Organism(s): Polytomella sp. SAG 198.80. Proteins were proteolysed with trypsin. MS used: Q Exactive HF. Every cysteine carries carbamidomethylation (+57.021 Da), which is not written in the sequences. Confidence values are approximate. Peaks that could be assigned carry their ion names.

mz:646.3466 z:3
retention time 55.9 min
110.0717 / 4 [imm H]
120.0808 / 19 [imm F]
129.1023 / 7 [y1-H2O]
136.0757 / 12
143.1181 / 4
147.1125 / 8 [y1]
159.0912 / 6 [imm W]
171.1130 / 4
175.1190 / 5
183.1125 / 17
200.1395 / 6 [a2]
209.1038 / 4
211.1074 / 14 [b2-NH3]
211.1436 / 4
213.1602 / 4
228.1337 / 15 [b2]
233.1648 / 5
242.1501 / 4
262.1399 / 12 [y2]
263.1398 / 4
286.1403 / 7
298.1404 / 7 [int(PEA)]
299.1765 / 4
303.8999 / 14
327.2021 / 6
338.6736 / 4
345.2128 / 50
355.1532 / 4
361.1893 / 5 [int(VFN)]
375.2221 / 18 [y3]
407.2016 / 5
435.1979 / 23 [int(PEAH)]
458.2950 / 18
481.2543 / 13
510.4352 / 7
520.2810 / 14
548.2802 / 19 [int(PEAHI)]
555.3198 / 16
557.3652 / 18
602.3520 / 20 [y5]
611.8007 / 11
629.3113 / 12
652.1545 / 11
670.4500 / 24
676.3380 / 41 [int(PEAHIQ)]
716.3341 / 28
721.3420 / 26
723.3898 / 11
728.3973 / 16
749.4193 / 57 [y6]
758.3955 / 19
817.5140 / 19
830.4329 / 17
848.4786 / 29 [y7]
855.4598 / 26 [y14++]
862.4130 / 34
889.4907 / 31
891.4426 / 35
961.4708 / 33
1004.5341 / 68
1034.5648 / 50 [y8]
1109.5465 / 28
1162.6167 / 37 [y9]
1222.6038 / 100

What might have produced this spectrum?
LNPEAHIQWVFNILDK
ID confidence: almost certain

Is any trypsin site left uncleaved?
Missed cleavages: none.